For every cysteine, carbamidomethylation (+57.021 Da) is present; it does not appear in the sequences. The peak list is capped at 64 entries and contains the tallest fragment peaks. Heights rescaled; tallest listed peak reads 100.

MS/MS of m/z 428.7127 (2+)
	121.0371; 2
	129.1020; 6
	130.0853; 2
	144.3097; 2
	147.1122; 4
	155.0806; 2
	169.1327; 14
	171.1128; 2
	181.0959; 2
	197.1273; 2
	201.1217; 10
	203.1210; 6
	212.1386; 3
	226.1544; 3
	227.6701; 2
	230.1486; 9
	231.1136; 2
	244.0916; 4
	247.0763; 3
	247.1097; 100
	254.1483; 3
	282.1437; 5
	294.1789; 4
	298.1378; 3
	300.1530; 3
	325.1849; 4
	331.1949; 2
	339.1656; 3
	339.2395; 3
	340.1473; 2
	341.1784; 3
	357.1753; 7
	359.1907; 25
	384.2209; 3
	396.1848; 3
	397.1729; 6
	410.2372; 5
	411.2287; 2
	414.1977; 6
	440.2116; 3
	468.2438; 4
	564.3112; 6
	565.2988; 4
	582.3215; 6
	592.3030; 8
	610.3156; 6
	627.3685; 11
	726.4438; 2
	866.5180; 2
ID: QDLGPVPM
Conf.: highly likely
Close rivals: none
Chemical formula: C37H61N9O12S
Calculated monoisotopic mass: 855.4160 Da
Precursor error: -6.1 ppm
Backbone bonds with an ion: 4 of 7
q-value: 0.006
From protein: HLA class II histocompatibility antigen gamma chain (CD74, P04233)
Protein's organism: Homo sapiens
Order taken from the database: Q1-D2, P5-V6, P7-M8
Fragment ions:
	121.0371; 2 <none>
	129.1020; 6 <none>
	130.0853; 2 <none>
	144.3097; 2 <none>
	147.1122; 4 <none>
	155.0806; 2 <GP internal>
	169.1327; 14 <PV-28 internal>
	171.1128; 2 <LG internal>
	181.0959; 2 <none>
	197.1273; 2 <PV internal>
	201.1217; 10 <none>
	203.1210; 6 <none>
	212.1386; 3 <none>
	226.1544; 3 <none>
	227.6701; 2 <none>
	230.1486; 9 <none>
	231.1136; 2 <none>
	244.0916; 4 <b(2)>
	247.0763; 3 <none>
	247.1097; 100 <y(2)>
	254.1483; 3 <GPV internal>
	282.1437; 5 <none>
	294.1789; 4 <PVP internal>
	298.1378; 3 <none>
	300.1530; 3 <none>
	325.1849; 4 <none>
	331.1949; 2 <none>
	339.1656; 3 <b(3)-18>
	339.2395; 3 <none>
	340.1473; 2 <b(3)-17>
	341.1784; 3 <none>
	357.1753; 7 <b(3)>
	359.1907; 25 <none>
	384.2209; 3 <none>
	396.1848; 3 <b(4)-18>
	397.1729; 6 <b(4)-17>
	410.2372; 5 <none>
	411.2287; 2 <none>
	414.1977; 6 <b(4)>
	440.2116; 3 <none>
	468.2438; 4 <none>
	564.3112; 6 <none>
	565.2988; 4 <none>
	582.3215; 6 <a(6)>
	592.3030; 8 <b(6)-18>
	610.3156; 6 <b(6)>
	627.3685; 11 <none>
	726.4438; 2 <none>
	866.5180; 2 <none>

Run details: Source species: Homo sapiens. Sample conditions: material: colon biopsy tissue; clinical group: severe ulcerative colitis; treatment: none (no infliximab history). Protease used: trypsin. Spectra from Orbitrap Exploris 480, fragmentation method HCD.